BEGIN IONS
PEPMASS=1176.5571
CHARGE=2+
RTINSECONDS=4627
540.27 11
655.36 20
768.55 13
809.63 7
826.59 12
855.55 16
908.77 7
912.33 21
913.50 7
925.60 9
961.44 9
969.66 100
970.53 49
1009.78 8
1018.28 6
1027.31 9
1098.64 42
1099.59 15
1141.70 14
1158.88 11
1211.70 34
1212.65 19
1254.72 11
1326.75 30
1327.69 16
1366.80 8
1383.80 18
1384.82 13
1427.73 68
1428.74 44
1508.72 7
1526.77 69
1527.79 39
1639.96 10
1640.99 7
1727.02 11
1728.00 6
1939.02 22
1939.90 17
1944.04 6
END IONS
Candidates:
* VEANPDSIVTDLEGGSIDMYAR (confidence 0.99)
Modified residues: none | Monoisotopic mass: 2351.0951 Da | Error: +1.9 ppm | Cleavages seen: 15 of 21 | Order not fixed by the main ion series: V1-A3, P5-D6, Y20-R22
Assignments:
540.27 → y4
655.36 → y5
768.55 → y6
855.55 → y7
969.66 → y9
1098.64 → y10
1211.70 → y11
1326.75 → y12
1427.73 → y13
1526.77 → y14
1639.96 → y15
1727.02 → y16
1939.02 → y18
1027.31 → y19^2+
826.59 → b8
925.60 → b9
1141.70 → b11
1254.72 → b12
1383.80 → b13
1944.04 → b19
1508.72 → y14-H2O
1018.28 → y19-H2O^2+
809.63 → b8-NH3
1009.78 → b10-NH3
1366.80 → b13-NH3
970.53 → y9 isotope
1099.59 → y10 isotope
1212.65 → y11 isotope
1327.69 → y12 isotope
1384.82 → b13 isotope
1428.74 → y13 isotope
1527.79 → y14 isotope
1640.99 → y15 isotope
1728.00 → y16 isotope
1939.90 → y18 isotope

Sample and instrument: Cell pellets sonicated, proteins separated by SDS-PAGE with in-gel digestion, or S-Trap plus basic pH reversed-phase fractionation for pairwise pellets; supernatants enriched with StrataClean beads then gel. C18 nanoLC, CID data-dependent MS/MS on LTQ Orbitrap, Velos Pro or Elite. Recorded for this sample: medium: YCFA medium. Digestion of the proteins employed trypsin. Ion dissociation was performed by CID. Fragment masses are of low resolution, good to about 0.5 m/z.